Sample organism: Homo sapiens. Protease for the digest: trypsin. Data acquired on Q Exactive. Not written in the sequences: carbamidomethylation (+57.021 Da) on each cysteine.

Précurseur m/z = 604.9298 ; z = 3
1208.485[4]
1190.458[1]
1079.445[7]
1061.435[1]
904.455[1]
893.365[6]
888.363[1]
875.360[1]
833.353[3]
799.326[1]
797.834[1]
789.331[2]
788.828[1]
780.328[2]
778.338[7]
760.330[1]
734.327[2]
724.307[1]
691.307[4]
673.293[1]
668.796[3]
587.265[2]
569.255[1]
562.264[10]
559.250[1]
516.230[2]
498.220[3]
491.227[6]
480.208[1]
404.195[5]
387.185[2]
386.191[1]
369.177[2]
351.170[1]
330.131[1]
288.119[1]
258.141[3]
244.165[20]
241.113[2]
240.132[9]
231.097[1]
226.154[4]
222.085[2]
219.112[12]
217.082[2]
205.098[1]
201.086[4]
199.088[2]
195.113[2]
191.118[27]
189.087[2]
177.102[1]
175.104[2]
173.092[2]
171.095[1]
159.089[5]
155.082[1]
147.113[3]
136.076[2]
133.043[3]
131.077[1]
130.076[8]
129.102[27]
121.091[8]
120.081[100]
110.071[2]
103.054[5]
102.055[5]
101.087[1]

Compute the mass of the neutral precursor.
(m/z − 1.00728) × 3 = 1811.768 Da.

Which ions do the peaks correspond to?
147.113,y(1) +K
244.165,y(2) +P
404.195,y(3) +C
491.227,y(4) +S
562.264,y(5) +A
691.307,y(6) +E
778.338,y(7) +S
893.365,y(8) +D
1079.445,y(9) +W
1208.485,y(10) +E
668.796,y(11)(2+) +K
797.834,y(13)(2+) +EE
833.353,y(14)(2+) +A
219.112,b(2) +FA
734.327,b(6)
129.102,y(1)-18
226.154,y(2)-18
673.293,y(6)-18
760.330,y(7)-18
875.360,y(8)-18
1061.435,y(9)-18
724.307,y(12)-18(2+)
788.828,y(13)-18(2+)
191.118,a(2)
173.092,int(AE-28)
189.087,int(SE-28)
201.086,int(AE)
217.082,int(SE)
288.119,int(SEA)
330.131,int(AEE)
369.177,int(EEK-18)
387.185,int(EEK)
516.230,int(EEKE)
559.250,int(KEWD)
102.055,imm. E
120.081,imm. F
133.043,imm. C(cam)
159.089,imm. W
789.331,y(13)-18(2+)+i

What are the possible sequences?
FAEEKEWDSEASCPK
Match probability: 0.99